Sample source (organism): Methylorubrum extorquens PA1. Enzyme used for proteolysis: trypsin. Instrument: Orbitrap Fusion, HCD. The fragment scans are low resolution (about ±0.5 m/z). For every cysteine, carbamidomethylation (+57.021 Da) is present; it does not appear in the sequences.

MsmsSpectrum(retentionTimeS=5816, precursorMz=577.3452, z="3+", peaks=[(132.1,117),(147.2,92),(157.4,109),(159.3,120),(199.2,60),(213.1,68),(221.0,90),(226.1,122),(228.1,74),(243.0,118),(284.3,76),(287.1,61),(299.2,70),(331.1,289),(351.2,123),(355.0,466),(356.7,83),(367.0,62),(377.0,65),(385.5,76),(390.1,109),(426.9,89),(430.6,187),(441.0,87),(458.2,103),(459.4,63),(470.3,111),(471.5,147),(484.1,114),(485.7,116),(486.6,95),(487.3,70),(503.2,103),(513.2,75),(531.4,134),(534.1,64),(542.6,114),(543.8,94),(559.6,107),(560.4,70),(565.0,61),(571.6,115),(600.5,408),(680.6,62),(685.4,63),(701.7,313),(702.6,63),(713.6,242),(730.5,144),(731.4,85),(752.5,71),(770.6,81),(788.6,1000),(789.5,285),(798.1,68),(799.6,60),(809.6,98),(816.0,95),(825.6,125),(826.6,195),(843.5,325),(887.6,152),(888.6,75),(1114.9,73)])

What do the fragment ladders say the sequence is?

Since the precursor at m/z 577.3452 has charge 3+, its neutral mass is 1729.014 Da.

y series, read from the C-terminus, beginning at water plus a proton (19.018):
y1 147.2: +128.2 = K/Q
y3 331.1: +183.9 = possibly A + L/I, or P + S (order not shown)
y4 430.6: +99.5 = V
y6 600.5: +169.9 = possibly A + V, or G + L/I (order not shown)
y7 701.7: +101.2 = T
y8 788.6: +86.9 = S
y9 887.6: +99.0 = V
y ion 1114.9: +227.3 = possibly A + R, or K/Q + V, or L/I + N (order not shown)
Last y ion to MH+: 615.1 = a gap that this step does not resolve

The b series goes from the N-terminus, and its starting value is a proton (1.007):
b2 243.0: +242.0 = possibly E + L/I, or K/Q + N (order not shown)
b3 390.1: +147.1 = F
b4 503.2: +113.1 = L/I
b ion 730.5: +227.3 = possibly A + R, or K/Q + V, or L/I + N (order not shown)
b ion 843.5: +113.0 = L/I

From b 503.2, y 1114.9 and the neutral mass: 112.9 = L/I
From b 730.5, y 1114.9 and the neutral mass: 114.4 = a mass that would fit N, or G + G

The steps fix [242.0]FLL[114.4]LVST[169.9]V[183.9](K/Q), where a mass stands for residues that they leave open. L stands for leucine or isoleucine, which have the same mass.

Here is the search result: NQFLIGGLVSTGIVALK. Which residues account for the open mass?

242.0: NQ, 242.102 by calculation
114.4: GG, 114.043 by calculation
169.9: GI, 170.106 by calculation
183.9: AL, 184.121 by calculation
The peptide's calculated mass is 1729.014 Da.

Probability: 0.99
Matched peaks:
y1: 147.2
b2-NH3: 226.1
b2: 243.0
y3: 331.1
y7++: 351.2
b3: 390.1
y4: 430.6
b4: 503.2
p-H2O+++: 571.6
y6: 600.5
y7: 701.7
y7 isotope: 702.6
b7: 730.5
b7 isotope: 731.4
y8: 788.6
y8 isotope: 789.5
y16-H2O++: 799.6
b8-H2O: 825.6
b8: 843.5
y9: 887.6
y9 isotope: 888.6
y12: 1114.9